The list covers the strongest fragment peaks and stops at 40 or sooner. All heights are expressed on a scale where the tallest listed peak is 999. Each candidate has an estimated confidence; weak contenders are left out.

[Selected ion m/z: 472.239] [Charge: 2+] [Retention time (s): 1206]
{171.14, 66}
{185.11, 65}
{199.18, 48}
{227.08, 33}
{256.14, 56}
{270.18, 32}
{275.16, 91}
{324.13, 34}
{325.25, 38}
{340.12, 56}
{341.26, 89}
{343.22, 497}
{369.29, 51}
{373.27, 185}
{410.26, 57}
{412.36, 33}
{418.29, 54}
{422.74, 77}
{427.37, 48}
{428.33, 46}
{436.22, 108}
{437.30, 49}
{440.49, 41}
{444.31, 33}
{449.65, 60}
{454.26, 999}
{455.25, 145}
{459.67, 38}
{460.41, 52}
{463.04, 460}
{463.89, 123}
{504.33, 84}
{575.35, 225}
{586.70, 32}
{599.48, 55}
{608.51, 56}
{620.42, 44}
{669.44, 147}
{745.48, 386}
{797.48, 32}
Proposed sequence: [Delta:H(2)C(2)]-QDVDDVVK - 45%; else none of these - 55%
Ion assignments:
463.04 prec-H2O²⁺
575.35 y5
341.26 a3
599.48 b5
460.41 y4
369.29 b3
270.18 b2
797.48 b7

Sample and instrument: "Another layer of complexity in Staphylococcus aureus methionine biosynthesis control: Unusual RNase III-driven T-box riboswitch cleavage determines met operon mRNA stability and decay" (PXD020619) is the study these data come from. Organism: Staphylococcus aureus subsp. aureus str. Newman. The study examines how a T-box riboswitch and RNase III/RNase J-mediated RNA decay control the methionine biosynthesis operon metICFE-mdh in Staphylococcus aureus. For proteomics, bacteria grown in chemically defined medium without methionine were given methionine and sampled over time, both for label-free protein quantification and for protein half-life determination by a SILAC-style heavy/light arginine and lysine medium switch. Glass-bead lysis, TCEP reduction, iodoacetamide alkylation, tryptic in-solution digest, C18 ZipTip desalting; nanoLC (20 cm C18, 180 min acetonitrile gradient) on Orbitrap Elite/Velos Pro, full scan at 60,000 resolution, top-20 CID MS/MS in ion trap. Enzymatic digestion was performed using trypsin. Fragment ions were generated by CID. Fragment m/z values are accurate only to about 0.5.